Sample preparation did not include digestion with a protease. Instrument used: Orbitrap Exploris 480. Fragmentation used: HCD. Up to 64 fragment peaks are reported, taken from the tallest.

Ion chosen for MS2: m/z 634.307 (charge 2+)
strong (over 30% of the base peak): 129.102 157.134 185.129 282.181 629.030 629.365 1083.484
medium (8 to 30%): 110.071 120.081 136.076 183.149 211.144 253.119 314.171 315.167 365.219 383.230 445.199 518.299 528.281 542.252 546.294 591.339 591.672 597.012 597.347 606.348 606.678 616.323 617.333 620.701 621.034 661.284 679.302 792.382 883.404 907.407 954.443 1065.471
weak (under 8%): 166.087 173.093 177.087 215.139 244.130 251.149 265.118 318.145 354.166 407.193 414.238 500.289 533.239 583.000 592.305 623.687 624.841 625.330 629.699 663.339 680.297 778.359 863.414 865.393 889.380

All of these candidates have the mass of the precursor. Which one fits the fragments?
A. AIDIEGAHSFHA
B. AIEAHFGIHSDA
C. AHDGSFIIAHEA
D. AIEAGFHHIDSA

AIEAGFHHIDSA (D). The number of matched b and y ions is 3 for A, 6 for B, 0 for C and 8 for D.

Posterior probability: 99%
Explained peaks: imm H at 110.071, imm F at 120.081, a2 at 157.134, y2 at 177.087, b2 at 185.129, b3 at 314.171, y10-H2O++ at 533.239, y5 at 542.252, b8 at 863.414, y8-H2O at 865.393, y8 at 883.404, y9 at 954.443, y10-H2O at 1065.471, y10 at 1083.484